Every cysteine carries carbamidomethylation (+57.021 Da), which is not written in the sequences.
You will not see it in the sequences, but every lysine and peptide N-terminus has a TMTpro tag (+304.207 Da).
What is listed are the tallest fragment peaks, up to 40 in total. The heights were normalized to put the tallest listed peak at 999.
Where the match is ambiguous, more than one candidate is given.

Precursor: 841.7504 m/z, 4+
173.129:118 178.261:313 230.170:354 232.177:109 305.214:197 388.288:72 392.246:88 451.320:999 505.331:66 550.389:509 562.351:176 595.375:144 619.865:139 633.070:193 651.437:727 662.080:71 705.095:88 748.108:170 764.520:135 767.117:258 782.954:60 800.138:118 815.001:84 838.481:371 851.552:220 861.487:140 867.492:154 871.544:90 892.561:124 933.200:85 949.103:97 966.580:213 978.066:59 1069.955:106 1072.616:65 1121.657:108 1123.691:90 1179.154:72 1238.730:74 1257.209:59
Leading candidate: SIKADDKLISEEGVDSLTVK
Estimated confidence: 99%
Other possibilities: none close
Modified residues: only the fixed ones
Share of listed intensity explained: 76%
Source protein: Mitochondrial proton/calcium exchanger protein (Letm1, Q9Z2I0)
Residues: 353-372
Species: Mus musculus
Order not shown by the fragments: K3-D5, K7-L8
Interpreted peaks: y1 (451.320), y2 (550.389), y3 (651.437), y4 (764.520), y5 (851.552), y6 (966.580), b1 (392.246), b2 (505.331), b5 (1123.691), b5²⁺ (562.351), b6 (1238.730), b6²⁺ (619.865), b8²⁺ (892.561), b8³⁺ (595.375), b9²⁺ (949.103), b9³⁺ (633.070), b10³⁺ (662.080), b11³⁺ (705.095), b12²⁺ (1121.657), b12³⁺ (748.108), b13³⁺ (767.117), b14³⁺ (800.138), b15²⁺ (1257.209), b15³⁺ (838.481), b16³⁺ (867.492), whole tag (305.214)

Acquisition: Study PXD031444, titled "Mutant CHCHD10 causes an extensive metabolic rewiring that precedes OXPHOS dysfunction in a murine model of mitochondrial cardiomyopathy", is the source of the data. The sample under study is from Mus musculus. Sample details: material: heart. Digestion of the proteins employed trypsin. The measurements used Orbitrap Fusion Lumos as the mass spectrometer and HCD for fragmentation.